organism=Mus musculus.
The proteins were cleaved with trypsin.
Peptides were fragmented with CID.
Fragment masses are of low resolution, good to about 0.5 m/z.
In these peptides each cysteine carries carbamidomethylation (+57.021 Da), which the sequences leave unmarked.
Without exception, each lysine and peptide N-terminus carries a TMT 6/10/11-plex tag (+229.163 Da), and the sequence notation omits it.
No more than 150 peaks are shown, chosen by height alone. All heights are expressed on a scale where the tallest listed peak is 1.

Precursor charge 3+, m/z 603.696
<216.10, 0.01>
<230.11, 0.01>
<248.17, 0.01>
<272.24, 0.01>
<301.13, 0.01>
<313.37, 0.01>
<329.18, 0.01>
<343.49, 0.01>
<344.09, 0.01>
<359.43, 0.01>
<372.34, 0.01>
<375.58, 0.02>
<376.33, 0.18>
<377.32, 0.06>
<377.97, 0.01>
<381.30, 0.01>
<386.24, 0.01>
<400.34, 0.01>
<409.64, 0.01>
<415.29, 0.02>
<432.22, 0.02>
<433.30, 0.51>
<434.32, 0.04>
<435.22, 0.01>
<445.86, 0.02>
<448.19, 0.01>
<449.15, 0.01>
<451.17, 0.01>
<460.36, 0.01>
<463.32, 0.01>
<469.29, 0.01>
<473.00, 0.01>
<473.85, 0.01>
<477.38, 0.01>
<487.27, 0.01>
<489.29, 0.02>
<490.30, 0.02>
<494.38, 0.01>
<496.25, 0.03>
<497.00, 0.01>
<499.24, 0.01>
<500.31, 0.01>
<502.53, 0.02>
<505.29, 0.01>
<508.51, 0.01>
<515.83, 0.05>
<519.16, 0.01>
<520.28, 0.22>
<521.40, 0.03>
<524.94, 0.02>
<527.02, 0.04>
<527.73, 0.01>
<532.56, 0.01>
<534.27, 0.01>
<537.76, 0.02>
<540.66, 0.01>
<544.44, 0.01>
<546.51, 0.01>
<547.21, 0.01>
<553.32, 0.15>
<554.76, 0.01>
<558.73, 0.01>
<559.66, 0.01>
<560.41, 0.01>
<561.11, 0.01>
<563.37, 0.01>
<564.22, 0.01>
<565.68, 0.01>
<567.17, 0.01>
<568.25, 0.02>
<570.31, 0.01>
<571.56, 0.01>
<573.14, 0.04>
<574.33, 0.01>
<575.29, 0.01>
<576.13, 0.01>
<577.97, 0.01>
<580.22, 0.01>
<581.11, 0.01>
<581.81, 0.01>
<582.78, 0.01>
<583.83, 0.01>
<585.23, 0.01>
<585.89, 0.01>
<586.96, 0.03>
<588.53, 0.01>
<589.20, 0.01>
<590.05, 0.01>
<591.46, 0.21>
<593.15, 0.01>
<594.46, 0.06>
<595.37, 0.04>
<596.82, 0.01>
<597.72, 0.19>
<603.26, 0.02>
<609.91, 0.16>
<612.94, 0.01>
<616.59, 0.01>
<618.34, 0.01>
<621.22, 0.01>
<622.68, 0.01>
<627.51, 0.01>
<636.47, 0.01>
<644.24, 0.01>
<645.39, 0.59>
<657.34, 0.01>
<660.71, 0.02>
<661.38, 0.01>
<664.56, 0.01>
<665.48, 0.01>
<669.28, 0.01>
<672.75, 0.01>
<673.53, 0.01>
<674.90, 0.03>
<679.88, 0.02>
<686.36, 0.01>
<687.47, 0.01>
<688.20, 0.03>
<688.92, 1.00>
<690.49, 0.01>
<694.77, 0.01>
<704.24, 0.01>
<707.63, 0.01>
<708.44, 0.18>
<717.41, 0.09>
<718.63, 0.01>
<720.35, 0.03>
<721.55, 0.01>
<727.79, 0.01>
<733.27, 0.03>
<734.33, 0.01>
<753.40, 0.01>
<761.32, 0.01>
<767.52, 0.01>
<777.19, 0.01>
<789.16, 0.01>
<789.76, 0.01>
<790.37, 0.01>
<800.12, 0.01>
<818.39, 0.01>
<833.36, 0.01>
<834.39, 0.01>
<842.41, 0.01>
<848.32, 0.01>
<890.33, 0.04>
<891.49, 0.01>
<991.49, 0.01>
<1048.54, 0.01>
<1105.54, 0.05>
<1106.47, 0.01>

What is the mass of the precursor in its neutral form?
Neutral mass = 3 × (m/z − 1.00728) = 1808.066 Da.

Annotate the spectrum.
376.33 -> y1 +K, 433.30 -> y2 +G, 520.28 -> y3 +S, 591.46 -> y4 +A, 720.35 -> b4, 496.25 -> b7++ +GLT, 524.94 -> b8++ +G, 1105.54 -> b9 +G, 553.32 -> b9++, 609.91 -> b10++ +I, 645.39 -> b11++ +A, 688.92 -> b12++ +S, 717.41 -> b13++ +G, 490.30 -> b2-H2O, 515.83 -> b8-H2O++, 679.88 -> b12-H2O++, 708.44 -> b13-H2O++, 597.72 -> p-H2O+++, 377.32 -> y1 isotope, 434.32 -> y2 isotope, 521.40 -> y3 isotope, 721.55 -> b4 isotope, 1106.47 -> b9 isotope

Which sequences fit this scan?
MFLVGLTGGIASGK, 99%